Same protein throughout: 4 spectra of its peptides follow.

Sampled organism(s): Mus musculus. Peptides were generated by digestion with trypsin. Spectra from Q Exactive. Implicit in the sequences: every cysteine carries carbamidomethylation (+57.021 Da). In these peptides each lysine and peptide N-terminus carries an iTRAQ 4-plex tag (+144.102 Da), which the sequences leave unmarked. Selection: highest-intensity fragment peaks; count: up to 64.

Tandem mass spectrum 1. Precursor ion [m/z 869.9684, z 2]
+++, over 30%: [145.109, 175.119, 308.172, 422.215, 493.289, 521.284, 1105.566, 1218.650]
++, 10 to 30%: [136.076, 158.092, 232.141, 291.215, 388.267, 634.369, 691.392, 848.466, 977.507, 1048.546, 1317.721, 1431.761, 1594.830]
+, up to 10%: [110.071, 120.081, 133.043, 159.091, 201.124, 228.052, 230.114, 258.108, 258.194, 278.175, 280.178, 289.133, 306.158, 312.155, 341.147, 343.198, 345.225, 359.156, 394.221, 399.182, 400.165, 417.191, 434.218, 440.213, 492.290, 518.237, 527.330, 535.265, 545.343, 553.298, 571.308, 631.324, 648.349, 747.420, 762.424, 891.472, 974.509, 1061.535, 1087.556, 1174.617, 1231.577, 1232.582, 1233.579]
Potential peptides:
1. YNVLGAETVLTQMR: high
Identified fragments: {"136.076": "immonium Y", "145.109": "intact tag", "158.092": "y(1)-NH3", "175.119": "y(1)", "201.124": "int TV", "230.114": "int TQ", "258.108": "int GAE", "280.178": "a(1)", "289.133": "y(2)-NH3", "306.158": "y(2)", "308.172": "b(1)", "343.198": "int LTQ", "359.156": "int GAET", "394.221": "a(2)", "417.191": "y(3)-NH3", "422.215": "b(2)", "434.218": "y(3)", "493.289": "a(3)", "518.237": "y(4)-NH3", "521.284": "b(3)", "535.265": "y(4)", "631.324": "y(5)-NH3", "634.369": "b(4)", "648.349": "y(5)", "691.392": "b(5)", "747.420": "y(6)", "762.424": "b(6)", "848.466": "y(7)", "891.472": "b(7)", "974.509": "b(8)-H2O", "977.507": "y(8)", "1048.546": "y(9)", "1087.556": "y(10)-H2O", "1105.566": "y(10)", "1218.650": "y(11)", "1317.721": "y(12)", "1431.761": "y(13)"}

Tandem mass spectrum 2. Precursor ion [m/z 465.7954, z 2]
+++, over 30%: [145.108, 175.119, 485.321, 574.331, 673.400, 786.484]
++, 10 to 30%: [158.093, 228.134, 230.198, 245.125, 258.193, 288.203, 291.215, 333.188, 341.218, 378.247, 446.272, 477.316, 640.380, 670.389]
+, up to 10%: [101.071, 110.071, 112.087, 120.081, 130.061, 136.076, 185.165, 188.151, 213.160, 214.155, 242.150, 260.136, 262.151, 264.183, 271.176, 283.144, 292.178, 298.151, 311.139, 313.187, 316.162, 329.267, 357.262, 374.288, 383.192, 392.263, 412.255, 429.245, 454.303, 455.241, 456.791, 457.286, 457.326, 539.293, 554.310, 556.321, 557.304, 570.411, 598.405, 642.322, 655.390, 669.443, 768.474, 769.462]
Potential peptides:
1. LVQIASR: high
Identified fragments: {"101.071": "immonium Q", "112.087": "immonium R-NH3", "145.108": "intact tag", "158.093": "y(1)-NH3", "175.119": "y(1)", "214.155": "int QI-CO", "228.134": "int VQ", "230.198": "a(1)", "242.150": "int QI", "245.125": "y(2)-NH3", "258.193": "b(1)", "262.151": "y(2)", "313.187": "int QIA", "316.162": "y(3)-NH3", "329.267": "a(2)", "333.188": "y(3)", "341.218": "int VQI", "357.262": "b(2)", "412.255": "int VQIA", "429.245": "y(4)-NH3", "446.272": "y(4)", "456.791": "p-H2O^2", "457.286": "p-NH3^2", "457.326": "a(3)", "485.321": "b(3)", "556.321": "y(5)-H2O", "557.304": "y(5)-NH3", "570.411": "a(4)", "574.331": "y(5)", "598.405": "b(4)", "655.390": "y(6)-H2O", "669.443": "b(5)", "673.400": "y(6)"}

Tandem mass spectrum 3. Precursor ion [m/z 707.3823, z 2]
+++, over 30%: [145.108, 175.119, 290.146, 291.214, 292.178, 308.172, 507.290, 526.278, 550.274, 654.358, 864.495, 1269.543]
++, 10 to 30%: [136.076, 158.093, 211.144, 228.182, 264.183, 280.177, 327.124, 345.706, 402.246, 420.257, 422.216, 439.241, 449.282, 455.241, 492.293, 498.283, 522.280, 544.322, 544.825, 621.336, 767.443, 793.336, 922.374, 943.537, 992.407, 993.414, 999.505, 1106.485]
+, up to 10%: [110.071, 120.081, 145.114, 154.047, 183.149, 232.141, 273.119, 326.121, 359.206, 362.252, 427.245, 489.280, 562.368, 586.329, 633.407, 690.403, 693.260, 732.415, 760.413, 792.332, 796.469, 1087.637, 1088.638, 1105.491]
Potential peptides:
1. YGGQPLFSEK: high
Identified fragments: {"120.081": "immonium F", "136.076": "immonium Y", "145.108": "intact tag", "280.177": "a(1)", "291.214": "y(1)", "308.172": "b(1)", "402.246": "y(2)-H2O", "420.257": "y(2)", "422.216": "b(3)", "489.280": "y(3)-H2O", "507.290": "y(3)", "522.280": "a(4)", "550.274": "b(4)", "654.358": "y(4)", "732.415": "a(6)", "760.413": "b(6)", "767.443": "y(5)", "864.495": "y(6)"}

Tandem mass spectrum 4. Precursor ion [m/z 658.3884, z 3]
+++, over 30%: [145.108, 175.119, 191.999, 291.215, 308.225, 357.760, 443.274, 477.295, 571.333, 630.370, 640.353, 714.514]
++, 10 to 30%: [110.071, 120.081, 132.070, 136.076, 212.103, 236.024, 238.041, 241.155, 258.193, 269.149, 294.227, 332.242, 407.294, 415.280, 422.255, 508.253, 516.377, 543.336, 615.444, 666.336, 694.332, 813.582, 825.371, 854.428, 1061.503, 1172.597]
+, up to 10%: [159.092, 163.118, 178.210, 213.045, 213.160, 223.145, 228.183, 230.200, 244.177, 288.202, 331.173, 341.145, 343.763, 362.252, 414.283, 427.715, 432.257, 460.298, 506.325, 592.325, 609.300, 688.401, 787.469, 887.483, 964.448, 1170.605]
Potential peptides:
1. KVVVVVPNEEDWK: high
Identified fragments: {"145.108": "intact tag", "159.092": "immonium W", "291.215": "y(1)", "308.225": "b(3)^2", "341.145": "int PNE", "357.760": "b(4)^2", "407.294": "b(5)^2", "477.295": "y(2)", "516.377": "b(2)", "592.325": "y(3)", "615.444": "b(3)", "714.514": "b(4)", "813.582": "b(5)", "964.448": "y(6)", "1061.503": "y(7)"}

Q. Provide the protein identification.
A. Heterogeneous nuclear ribonucleoprotein U-like protein 2 (Hnrnpul2, Q00PI9).

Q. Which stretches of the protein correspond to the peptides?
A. YGGQPLFSEK (262-271), YNVLGAETVLTQMR (479-492), LVQIASR (520-526), KVVVVVPNEEDWK (556-568).

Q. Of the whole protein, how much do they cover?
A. That is 44 of 745 residues, so 6%.